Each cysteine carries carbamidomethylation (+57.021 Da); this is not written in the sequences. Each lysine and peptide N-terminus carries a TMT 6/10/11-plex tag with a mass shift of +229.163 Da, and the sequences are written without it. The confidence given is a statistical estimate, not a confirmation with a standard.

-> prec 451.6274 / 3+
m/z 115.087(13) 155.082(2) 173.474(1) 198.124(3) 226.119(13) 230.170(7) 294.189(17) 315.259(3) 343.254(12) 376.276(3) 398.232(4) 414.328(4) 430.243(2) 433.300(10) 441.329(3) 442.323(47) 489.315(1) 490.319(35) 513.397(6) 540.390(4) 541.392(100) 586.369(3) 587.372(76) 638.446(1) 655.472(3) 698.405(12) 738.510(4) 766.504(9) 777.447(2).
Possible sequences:
* LVVPQPGGK (firm, 99%)
Modifications: only the fixed ones; Chemical formula: C57[13C]8H111N13[15N]2O15; Backbone bonds with an ion: 8 of 8; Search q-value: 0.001; Protein match: Uncharacterized protein (CHLRE_14g616700v5, A0A2K3CXM6); Residues: 674-682; Protein's organism: Chlamydomonas reinhardtii; Precursor neutral mass: 1351.860 Da; Stretches of unproven order: none
Assignments: [(155.08, "int PG"), (198.12, "int PQ-CO"), (226.12, "int PQ"), (230.17, "intact tag"), (294.19, "y4++"), (315.26, "a1"), (343.25, "b1"), (376.28, "y1"), (398.23, "y6-NH3++"), (414.33, "a2"), (433.30, "y2"), (442.32, "b2"), (490.32, "y3"), (513.40, "a3"), (541.39, "b3"), (587.37, "y4"), (638.45, "b4"), (698.41, "y5-NH3"), (738.51, "a5"), (766.50, "b5")]

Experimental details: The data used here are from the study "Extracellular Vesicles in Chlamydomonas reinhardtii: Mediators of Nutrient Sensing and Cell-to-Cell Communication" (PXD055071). The sample material stems from Chlamydomonas reinhardtii. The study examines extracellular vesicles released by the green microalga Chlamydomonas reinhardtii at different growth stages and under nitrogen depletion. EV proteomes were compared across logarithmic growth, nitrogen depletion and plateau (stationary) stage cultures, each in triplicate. The sample: material: extracellular vesicles from culture medium. The peptides result from digestion with trypsin. Peptides were fragmented with HCD and the spectra were recorded on Orbitrap Fusion.